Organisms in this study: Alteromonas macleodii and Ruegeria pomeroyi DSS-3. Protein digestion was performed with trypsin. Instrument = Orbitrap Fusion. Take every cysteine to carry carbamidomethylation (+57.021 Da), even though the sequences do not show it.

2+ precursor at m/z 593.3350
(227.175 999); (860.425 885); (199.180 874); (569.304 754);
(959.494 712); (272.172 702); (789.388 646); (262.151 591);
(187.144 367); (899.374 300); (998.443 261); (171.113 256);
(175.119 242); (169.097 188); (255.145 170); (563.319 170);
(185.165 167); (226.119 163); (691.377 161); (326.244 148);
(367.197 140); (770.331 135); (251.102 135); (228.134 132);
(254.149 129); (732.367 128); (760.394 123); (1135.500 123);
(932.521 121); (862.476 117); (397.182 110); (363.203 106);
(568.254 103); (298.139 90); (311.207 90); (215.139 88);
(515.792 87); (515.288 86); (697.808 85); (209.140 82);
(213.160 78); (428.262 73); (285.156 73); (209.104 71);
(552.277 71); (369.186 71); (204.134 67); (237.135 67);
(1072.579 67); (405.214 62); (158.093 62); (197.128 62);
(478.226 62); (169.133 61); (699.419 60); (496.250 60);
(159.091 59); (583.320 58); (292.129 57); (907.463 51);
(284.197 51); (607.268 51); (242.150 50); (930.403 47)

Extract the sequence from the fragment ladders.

The 2+ precursor at m/z 593.3350 corresponds to a neutral mass of 1184.655 Da.

y series, reading in from the C-terminus, initial value water plus a proton (19.018):
y1 175.119: +156.101 = R
y2 272.172: +97.053 = P
y ion 569.304: +297.132 = a stretch that the mass alone does not identify
y ion 732.367: +163.063 = Y
y ion 789.388: +57.021 = G
y ion 860.425: +71.037 = A
y ion 959.494: +99.069 = V
y ion 1072.579: +113.085 = L/I
MH+ exceeds the last y ion by 113.08, corresponding to L/I

b series, read from the N-terminus, beginning at a proton (1.007):
b2 227.175: +226.168 = maybe L/I + L/I
b3 326.244: +99.069 = V

Reading, N- to C-terminus: LLVAGY[297.132 Da]PR (unresolved stretches are given as masses). Leu and Ile weigh the same, so both are written L.

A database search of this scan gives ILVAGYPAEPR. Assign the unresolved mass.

297.132 = PAE (calculated 297.132)
The whole peptide comes to 1184.655 Da, against 1184.655 measured.

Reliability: very high, 99%
Ion assignments: y1-NH3 158.093, int PA 169.097, y1 175.119, int LV-CO 185.165, a2 199.180, int LV 213.160, b2 227.175, int VAG 228.134, y2-NH3 255.145, y2 272.172, int LVA 284.197, y5++ 285.156, int AGY 292.129, int PAE 298.139, b3 326.244, y5-NH3 552.277, y5 569.304, y6 732.367, y7 789.388, y8 860.425, y9 959.494, y10 1072.579
Another precursor seems to contribute: GITISTAHVEYETDSR (3+), giving b2 171.113, y2 262.151, y4 478.226, y5 607.268, y6 770.331, y7 899.374, y8 998.443, y9 1135.500